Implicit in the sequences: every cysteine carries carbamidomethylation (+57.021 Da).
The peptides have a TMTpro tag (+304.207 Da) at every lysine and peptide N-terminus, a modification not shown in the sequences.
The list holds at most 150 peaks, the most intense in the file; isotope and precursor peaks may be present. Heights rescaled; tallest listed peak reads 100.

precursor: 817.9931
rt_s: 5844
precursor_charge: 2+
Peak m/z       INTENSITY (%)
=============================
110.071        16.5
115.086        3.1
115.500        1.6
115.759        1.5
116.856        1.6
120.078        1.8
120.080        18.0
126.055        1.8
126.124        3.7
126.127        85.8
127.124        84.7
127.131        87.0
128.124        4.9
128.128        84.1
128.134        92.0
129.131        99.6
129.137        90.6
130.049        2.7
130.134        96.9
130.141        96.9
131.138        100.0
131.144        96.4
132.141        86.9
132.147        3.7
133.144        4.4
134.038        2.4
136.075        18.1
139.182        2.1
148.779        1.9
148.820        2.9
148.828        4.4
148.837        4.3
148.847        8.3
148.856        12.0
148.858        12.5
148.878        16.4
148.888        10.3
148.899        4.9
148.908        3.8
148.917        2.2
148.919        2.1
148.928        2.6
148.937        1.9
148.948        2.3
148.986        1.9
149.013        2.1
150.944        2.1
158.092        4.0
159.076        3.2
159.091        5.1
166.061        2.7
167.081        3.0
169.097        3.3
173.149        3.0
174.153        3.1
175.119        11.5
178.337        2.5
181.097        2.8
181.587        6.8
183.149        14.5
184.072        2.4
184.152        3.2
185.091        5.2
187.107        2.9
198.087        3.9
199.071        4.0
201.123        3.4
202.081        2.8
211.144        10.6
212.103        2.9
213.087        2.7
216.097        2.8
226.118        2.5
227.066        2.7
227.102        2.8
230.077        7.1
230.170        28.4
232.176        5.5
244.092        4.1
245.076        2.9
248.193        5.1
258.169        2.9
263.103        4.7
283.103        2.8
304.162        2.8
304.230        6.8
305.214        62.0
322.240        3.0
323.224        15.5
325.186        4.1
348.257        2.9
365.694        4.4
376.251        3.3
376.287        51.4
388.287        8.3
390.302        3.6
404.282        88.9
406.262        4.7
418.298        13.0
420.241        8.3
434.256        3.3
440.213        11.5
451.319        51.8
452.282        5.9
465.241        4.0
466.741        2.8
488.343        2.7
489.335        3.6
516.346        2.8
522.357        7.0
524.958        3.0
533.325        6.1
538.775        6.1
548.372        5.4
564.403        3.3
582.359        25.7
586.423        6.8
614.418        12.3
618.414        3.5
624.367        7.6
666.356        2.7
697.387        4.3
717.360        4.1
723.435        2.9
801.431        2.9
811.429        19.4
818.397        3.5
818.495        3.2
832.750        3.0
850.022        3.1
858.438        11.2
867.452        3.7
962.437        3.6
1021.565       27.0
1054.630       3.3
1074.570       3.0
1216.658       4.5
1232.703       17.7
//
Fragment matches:
y1	451.319
y2	582.359
y3	697.387
y4	811.429
y6	1021.565
b1	404.282
b3	614.418
a1	376.287
a3	586.423
PIN internal	325.186
PIND internal	440.213
whole tag	305.214
reporter	126.124
reporter	126.127
reporter	127.124
reporter	127.131
reporter	128.124
reporter	128.128
reporter	128.134
reporter	129.131
reporter	129.137
reporter	130.134
reporter	130.141
reporter	131.138
reporter	131.144
reporter	132.141
reporter	132.147
reporter	133.144
Matches:
- VPLPINDMK (prob. 98%)
Chemical formula: C62[13C]14H129N13[15N]4O19S
Precursor error: -0.4 ppm
Protein: Epsilon-sarcoglycan (Sgce, O70258)
Observed mass: 1633.972 Da
Order not shown by the fragments: P2-L3, P4-I5

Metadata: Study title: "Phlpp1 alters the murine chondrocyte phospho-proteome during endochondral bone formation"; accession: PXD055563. This one is from Mus musculus. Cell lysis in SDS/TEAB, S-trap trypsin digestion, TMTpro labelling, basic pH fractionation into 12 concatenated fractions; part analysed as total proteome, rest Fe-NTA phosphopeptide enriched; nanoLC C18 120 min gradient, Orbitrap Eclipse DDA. Sample details: material: chondrocytes; extract: total protein (unenriched); fraction: 04. Protease for the digest: trypsin.